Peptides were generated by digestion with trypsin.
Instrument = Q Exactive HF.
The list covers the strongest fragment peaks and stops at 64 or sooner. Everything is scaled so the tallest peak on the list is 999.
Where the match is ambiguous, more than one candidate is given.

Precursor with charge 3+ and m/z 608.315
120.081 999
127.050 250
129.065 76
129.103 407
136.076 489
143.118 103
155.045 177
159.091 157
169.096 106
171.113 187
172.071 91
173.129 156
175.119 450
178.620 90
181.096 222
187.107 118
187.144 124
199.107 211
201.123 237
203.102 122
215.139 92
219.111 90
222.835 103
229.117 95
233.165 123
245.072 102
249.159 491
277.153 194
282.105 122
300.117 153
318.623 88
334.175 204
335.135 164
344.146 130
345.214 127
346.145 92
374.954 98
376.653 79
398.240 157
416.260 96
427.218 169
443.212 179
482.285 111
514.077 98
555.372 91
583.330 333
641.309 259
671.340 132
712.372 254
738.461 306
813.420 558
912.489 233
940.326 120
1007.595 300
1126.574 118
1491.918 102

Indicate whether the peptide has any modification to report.
Modifications to report: none.

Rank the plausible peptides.
GNPTVEVDVVTETGLHR
Match confidence: 99%
Other possibilities: none close

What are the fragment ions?
y7 = 813.420 | y1 = 175.119 | y5 = 583.330 | int(PTVEVD) = 641.309 | y6 = 712.372 | y8 = 912.489 | int(VEVD) = 443.212 | b2-NH3 = 155.045 | int(PTVE) = 427.218 | int(EVD) = 344.146 | y10 = 1126.574 | y4 = 482.285 | b2 = 172.071

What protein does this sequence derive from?
Enolase (enoA, Q96X30, Aspergillus fumigatus), residues 16 to 32; number of other genes with the same peptide: 5.

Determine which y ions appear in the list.
y1, y4, y5, y6, y7, y8 and y10.

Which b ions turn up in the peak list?
b2.